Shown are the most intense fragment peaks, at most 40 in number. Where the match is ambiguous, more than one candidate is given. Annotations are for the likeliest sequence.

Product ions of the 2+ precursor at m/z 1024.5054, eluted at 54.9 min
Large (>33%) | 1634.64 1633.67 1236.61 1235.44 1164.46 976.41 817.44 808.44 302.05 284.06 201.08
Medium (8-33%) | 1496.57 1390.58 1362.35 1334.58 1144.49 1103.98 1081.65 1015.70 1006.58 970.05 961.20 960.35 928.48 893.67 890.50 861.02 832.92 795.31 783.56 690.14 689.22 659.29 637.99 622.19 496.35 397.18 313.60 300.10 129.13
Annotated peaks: {"y1-H2O": 129.13, "b2": 201.08, "b3-H2O": 284.06, "b3": 302.05, "b4-H2O": 397.18, "y6": 689.22, "b8-H2O": 795.31, "y16-H2O++": 808.44, "y16++": 817.44, "y9": 976.41, "precursor-H2O++": 1015.70, "y11": 1164.46, "y12": 1235.44, "y12 iso1": 1236.61, "y13": 1334.58, "y16": 1633.67}
Peptide call: AETLPDSVASTSLSTTENPK
How sure: strong
Modifications: none; Precursor mass error: +0.3 ppm; Intensity explained: 54%; Backbone bonds with an ion: 8 of 19; Taxon: Xenopus laevis

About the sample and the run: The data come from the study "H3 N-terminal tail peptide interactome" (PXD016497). The biological material was derived from Xenopus laevis. Sample details: material: egg extract; extract: biotinylated H3.3 N-terminal tail peptide pull-down, streptavidin beads. Protease used: trypsin. The mass spectrometer used was Orbitrap Fusion, with HCD as the fragmentation method. Fragment masses are of low resolution, good to about 0.5 m/z.